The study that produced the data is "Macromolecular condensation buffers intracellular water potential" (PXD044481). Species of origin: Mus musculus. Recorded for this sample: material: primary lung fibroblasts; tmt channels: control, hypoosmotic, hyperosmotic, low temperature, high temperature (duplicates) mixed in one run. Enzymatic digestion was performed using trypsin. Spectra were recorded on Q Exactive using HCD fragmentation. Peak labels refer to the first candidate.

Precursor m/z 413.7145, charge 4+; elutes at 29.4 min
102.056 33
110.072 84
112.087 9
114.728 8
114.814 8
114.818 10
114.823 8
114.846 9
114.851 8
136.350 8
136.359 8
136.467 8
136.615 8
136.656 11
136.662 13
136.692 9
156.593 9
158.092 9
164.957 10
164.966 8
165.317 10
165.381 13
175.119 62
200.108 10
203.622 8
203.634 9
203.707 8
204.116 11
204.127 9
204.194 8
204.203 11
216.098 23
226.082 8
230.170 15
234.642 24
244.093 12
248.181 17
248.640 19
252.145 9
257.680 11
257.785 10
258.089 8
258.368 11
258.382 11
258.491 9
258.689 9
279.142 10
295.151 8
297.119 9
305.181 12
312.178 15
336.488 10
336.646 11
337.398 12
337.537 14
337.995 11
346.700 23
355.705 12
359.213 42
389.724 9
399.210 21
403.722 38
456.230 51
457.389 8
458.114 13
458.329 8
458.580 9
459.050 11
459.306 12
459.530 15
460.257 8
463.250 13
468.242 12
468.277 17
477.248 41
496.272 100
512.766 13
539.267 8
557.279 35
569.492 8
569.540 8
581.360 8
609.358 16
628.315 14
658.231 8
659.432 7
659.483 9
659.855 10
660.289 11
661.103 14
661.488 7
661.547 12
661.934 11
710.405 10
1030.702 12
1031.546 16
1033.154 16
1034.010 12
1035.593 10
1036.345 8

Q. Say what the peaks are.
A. 175.119 is y1 +R; 312.178 is y2 +H; 156.593 is y2^2; 399.210 is y3 +S; 200.108 is y3^2; 456.230 is y4 +G; 557.279 is y5 +T; 279.142 is y5^2; 628.315 is y6 +A; 359.213 is b1 +(tmt)-E; 496.272 is b2 +H; 248.640 is b2^2; 609.358 is b3 +L; 305.181 is b3^2; 710.405 is b4 +T; 355.705 is b4^2; 477.248 is b6^2 +NE; 512.766 is b7^2 +A; 158.092 is y1-NH3; 295.151 is y2-NH3; 539.267 is y5-H2O; 346.700 is b4-H2O^2; 403.722 is b5-H2O^2; 468.242 is b6-H2O^2; 468.277 is a2; 581.360 is a3; 216.098 is int. TN; 226.082 is int. NE-H2O; 244.093 is int. NE; 102.056 is imm E; 110.072 is imm H; 112.087 is imm R-NH3; 230.170 is whole tag

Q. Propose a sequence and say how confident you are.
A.
- (tmt)-EHLTNEAATGSHR [confident]

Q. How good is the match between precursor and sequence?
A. The error is +0.7 ppm, given a calculated m/z of 413.7142.

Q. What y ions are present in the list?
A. y1, y2, y3, y4, y5 and y6.

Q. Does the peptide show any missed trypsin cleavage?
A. No missed sites.

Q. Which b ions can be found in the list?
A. b1, b2, b3, b4, b6 and b7.